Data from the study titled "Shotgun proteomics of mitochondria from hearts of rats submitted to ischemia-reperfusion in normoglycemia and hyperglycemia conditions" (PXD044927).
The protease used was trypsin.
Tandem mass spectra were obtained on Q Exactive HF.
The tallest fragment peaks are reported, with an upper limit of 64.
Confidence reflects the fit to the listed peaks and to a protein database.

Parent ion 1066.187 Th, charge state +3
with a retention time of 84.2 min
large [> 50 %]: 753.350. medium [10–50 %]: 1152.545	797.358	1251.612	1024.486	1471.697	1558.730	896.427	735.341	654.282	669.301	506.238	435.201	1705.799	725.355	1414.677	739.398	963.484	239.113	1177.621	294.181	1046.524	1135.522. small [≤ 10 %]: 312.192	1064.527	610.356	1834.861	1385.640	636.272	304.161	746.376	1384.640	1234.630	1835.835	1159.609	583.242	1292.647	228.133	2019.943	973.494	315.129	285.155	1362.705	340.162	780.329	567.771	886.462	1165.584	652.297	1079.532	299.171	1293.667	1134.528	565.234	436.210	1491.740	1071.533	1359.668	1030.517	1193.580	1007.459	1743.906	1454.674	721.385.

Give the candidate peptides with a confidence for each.
1. THTQDAVPLTLGQEFSGYVQQVQYAMER (prob. 99%)

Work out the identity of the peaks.
- 228.133: internal VQ
- 239.113: b(2)
- 294.181: internal PLT-H2O
- 299.171: internal LGQ
- 304.161: y(2)
- 312.192: internal PLT
- 315.129: internal QDA
- 340.162: b(3)
- 435.201: y(3)
- 506.238: y(4)
- 565.234: b(5)-H2O
- 567.771: y(9)-H2O++
- 583.242: b(5)
- 610.356: internal PLTLGQ
- 636.272: b(6)-H2O
- 654.282: b(6)
- 669.301: y(5)
- 725.355: a(7)
- 735.341: b(7)-H2O
- 746.376: b(14)++
- 753.350: b(7)
- 780.329: y(6)-NH3
- 797.358: y(6)
- 896.427: y(7)
- 963.484: b(9)
- 1007.459: y(8)-NH3
- 1024.486: y(8)
- 1046.524: b(10)-H2O
- 1064.527: b(10)
- 1134.528: y(9)-H2O
- 1135.522: y(9)-NH3
- 1152.545: y(9)
- 1159.609: b(11)-H2O
- 1177.621: b(11)
- 1234.630: b(12)
- 1251.612: y(10)
- 1362.705: b(13)
- 1414.677: y(11)
- 1454.674: y(12)-NH3
- 1471.697: y(12)
- 1491.740: b(14)
- 1558.730: y(13)
- 1705.799: y(14)

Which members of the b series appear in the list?
b2, b3, b5, b6, b7, b9, b10, b11, b12, b13 and b14.

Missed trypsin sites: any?
None were missed.